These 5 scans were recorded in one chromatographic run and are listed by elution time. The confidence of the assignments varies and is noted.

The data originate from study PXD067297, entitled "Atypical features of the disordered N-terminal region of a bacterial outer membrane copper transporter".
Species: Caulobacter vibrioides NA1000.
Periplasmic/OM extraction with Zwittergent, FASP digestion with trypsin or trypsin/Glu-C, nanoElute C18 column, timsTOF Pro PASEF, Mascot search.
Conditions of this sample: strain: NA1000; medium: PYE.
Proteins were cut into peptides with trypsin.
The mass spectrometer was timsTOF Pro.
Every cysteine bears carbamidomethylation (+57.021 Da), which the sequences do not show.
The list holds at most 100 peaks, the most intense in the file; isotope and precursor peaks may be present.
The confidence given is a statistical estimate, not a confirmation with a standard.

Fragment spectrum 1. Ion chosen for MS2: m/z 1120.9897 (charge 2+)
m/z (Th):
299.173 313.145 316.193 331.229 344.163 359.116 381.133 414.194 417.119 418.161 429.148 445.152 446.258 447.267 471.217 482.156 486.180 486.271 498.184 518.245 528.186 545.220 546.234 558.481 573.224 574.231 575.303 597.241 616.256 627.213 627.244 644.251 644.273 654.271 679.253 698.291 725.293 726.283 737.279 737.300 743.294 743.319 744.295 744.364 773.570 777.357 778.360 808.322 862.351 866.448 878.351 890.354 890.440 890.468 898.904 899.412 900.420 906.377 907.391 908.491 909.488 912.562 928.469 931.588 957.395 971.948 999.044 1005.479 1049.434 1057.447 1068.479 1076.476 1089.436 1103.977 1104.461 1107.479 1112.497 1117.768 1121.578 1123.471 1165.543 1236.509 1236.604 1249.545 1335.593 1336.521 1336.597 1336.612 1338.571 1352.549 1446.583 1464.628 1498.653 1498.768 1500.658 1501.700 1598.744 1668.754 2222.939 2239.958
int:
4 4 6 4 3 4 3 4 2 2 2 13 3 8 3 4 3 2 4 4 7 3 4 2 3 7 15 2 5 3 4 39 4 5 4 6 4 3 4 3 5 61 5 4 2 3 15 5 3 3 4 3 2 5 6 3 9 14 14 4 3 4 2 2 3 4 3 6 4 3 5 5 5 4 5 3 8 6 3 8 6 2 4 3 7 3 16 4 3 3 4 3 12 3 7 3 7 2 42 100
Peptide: DDDVQAVYSNEDISDEDLAK
Match confidence: 99%
Modified residues: none; Precursor error: +2.0 ppm; Intensity explained: 33%; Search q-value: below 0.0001; Species: Caulobacter vibrioides; Measured neutral mass: 2239.965 Da
Fragment assignments: 331.229 -> y3+ +LAK, 446.258 -> y4+ +D, 575.303 -> y5+ +E, 777.357 -> y7+ +SD, 890.440 -> y8+ +I, 1005.479 -> y9+ +D, 1335.593 -> y12+ +SNE, 1498.653 -> y13+ +Y, 1668.754 -> y15+ +AV, 898.904 -> y16++ +Q, 445.152 -> b4+, 573.224 -> b5+ +Q, 644.251 -> b6+ +A, 743.319 -> b7+ +V, 906.377 -> b8+ +Y, 1107.479 -> b10+ +SN, 1236.509 -> b11+ +E, 1464.628 -> b13+ +DI, 627.213 -> b6-NH3+, 726.283 -> b7-NH3+, 1089.436 -> b10-H2O+, 1446.583 -> b13-H2O+, 545.220 -> a5+, 616.256 -> a6+, 299.173 -> internal-VQA, 359.116 -> internal-NED, 899.412 -> y16++ iso1

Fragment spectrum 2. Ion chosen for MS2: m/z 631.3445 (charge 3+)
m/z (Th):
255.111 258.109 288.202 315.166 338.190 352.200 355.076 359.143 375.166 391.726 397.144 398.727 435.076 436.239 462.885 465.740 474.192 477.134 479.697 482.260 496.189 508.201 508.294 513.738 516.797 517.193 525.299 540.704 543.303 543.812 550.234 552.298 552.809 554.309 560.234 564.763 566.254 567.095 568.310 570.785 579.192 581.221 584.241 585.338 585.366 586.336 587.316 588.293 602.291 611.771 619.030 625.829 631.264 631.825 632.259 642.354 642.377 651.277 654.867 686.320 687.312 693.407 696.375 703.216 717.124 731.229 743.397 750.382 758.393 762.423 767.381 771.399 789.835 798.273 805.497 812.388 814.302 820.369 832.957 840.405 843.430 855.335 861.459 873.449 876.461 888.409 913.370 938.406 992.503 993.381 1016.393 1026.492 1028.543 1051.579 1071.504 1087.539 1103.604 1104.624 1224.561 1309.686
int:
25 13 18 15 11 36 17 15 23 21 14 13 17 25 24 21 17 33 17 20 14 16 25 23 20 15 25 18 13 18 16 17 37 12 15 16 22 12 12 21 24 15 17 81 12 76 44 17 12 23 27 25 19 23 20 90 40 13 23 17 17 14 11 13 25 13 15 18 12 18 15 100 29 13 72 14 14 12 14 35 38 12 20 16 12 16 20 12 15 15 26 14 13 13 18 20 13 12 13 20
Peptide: GLTVLHIAGTSAEGPEALR
Match confidence: 75%
Measured neutral mass: 1891.012 Da
Fragment assignments: 288.202 -> y2+ +LR, 585.338 -> y5+ +PEA, 642.354 -> y6+ +G, 771.399 -> y7+ +E, 1087.539 -> y11+, 861.459 -> y17++, 805.497 -> b8+, 625.829 -> b13++, 568.310 -> y5-NH3+, 570.785 -> y12-H2O++, 516.797 -> b11-H2O++, 1103.604 -> b12-H2O+, 758.393 -> b16-H2O++, 258.109 -> internal-AEG

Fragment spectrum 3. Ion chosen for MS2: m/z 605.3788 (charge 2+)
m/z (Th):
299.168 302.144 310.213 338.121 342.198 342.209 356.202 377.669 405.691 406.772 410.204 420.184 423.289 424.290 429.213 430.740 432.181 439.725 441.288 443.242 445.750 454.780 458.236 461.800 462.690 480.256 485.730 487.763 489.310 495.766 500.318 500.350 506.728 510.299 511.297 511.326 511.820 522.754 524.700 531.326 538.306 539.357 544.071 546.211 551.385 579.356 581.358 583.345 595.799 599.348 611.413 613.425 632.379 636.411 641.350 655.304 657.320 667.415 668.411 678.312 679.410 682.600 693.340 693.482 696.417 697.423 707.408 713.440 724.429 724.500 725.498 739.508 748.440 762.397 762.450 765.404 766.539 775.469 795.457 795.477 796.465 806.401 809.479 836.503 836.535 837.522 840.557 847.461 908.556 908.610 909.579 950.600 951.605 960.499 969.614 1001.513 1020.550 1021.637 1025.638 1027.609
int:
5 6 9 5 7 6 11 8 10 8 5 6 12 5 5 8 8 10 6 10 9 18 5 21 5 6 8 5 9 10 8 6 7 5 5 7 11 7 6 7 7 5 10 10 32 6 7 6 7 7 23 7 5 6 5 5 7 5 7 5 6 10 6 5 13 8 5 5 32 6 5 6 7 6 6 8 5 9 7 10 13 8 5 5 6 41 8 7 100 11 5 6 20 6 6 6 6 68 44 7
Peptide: ALGGATKPVLLLG
Match confidence: 99%
Modified residues: none; Precursor error: -5.1 ppm; Intensity explained: 35%; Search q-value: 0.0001; Species: Caulobacter vibrioides; Measured neutral mass: 1208.743 Da
Fragment assignments: 611.413 -> y6+, 739.508 -> y7+ +K, 840.557 -> y8+ +T, 1025.638 -> y11+ +GGA, 299.168 -> b4+, 599.348 -> b7+ +ATK, 696.417 -> b8+ +P, 795.477 -> b9+ +V, 908.556 -> b10+ +L, 454.780 -> b10++, 1021.637 -> b11+ +L, 511.326 -> b11++, 950.600 -> y10-H2O+, 951.605 -> y10-NH3+, 668.411 -> a8+, 310.213 -> internal-PVL, 697.423 -> b8+ iso1

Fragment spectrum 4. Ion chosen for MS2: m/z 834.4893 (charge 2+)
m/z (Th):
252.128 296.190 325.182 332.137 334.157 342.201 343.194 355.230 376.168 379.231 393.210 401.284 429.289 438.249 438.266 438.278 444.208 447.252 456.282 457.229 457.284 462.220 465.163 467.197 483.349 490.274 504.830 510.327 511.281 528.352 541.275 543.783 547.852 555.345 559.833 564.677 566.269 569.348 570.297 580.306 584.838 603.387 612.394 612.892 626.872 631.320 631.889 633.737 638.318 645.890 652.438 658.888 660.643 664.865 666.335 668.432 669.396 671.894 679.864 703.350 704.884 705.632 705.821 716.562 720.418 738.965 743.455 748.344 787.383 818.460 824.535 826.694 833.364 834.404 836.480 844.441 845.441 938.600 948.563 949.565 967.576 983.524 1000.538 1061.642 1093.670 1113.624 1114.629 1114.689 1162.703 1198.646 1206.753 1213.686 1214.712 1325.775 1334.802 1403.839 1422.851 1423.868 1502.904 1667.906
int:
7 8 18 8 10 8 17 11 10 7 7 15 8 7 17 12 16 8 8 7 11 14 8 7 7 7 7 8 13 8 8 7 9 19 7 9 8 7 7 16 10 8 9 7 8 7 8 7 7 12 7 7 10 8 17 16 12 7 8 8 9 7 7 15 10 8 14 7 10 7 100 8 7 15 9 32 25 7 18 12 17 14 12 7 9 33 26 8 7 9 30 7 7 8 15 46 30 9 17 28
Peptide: AVATLVLRPTALQSVE
Match confidence: 99%
Modified residues: none; Precursor error: +1.4 ppm; Intensity explained: 40%; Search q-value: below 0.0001; Species: Caulobacter vibrioides; Measured neutral mass: 1666.964 Da
Fragment assignments: 334.157 -> y3+ +SVE, 462.220 -> y4+ +Q, 844.441 -> y8+, 1000.538 -> y9+ +R, 1113.624 -> y10+ +L, 1325.775 -> y12+ +LV, 343.194 -> b4+, 456.282 -> b5+ +L, 555.345 -> b6+ +V, 668.432 -> b7+ +L, 824.535 -> b8+ +R, 1093.670 -> b11+ +PTA, 1206.753 -> b12+ +L, 1334.802 -> b13+ +Q, 444.208 -> y4-H2O+, 983.524 -> y9-NH3+, 325.182 -> b4-H2O+, 438.266 -> b5-H2O+, 1403.839 -> b14-H2O+, 1502.904 -> b15-H2O+, 845.441 -> y8+ iso1, 1114.629 -> y10+ iso1

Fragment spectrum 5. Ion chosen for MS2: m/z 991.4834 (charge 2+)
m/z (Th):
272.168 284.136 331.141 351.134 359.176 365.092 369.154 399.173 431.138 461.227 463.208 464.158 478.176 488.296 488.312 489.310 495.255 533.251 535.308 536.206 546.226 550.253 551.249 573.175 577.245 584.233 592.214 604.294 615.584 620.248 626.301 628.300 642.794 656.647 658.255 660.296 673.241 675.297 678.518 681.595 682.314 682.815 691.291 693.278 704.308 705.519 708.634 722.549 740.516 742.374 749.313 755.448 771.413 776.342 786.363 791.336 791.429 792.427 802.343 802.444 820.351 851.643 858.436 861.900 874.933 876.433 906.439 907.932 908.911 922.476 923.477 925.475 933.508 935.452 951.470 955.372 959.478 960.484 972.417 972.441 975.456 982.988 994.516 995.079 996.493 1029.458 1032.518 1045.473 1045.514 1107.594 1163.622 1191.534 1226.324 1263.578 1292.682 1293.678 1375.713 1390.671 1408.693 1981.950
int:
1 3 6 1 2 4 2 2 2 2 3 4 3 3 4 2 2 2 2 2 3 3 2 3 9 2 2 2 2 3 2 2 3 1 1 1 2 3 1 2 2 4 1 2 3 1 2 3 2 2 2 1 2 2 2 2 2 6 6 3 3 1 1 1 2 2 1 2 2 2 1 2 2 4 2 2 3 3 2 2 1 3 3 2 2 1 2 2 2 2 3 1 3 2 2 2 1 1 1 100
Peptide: IGCM(ox)VNGAGLAMATMDIIK
Match confidence: 85%
Modified residues: oxidation on M4; Precursor error: +0.9 ppm; Intensity explained: 44%; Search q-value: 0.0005; Species: Caulobacter vibrioides; Measured neutral mass: 1980.952 Da
Fragment assignments: 488.312 -> y4+, 791.429 -> y7+ +ATM, 922.476 -> y8+ +M, 1163.622 -> y11+ +GLA, 906.439 -> y17++, 331.141 -> b3+ +IGC, 478.176 -> b4+ +M(ox), 577.245 -> b5+ +V, 691.291 -> b6+ +N, 1191.534 -> b12+, 972.417 -> b10-NH3+, 996.493 -> b11-CH4SO+, 959.478 -> prec-CH4SO++, 982.988 -> prec-NH3++, 1981.950 -> prec+, 489.310 -> y4+ iso1, 923.477 -> y8+ iso1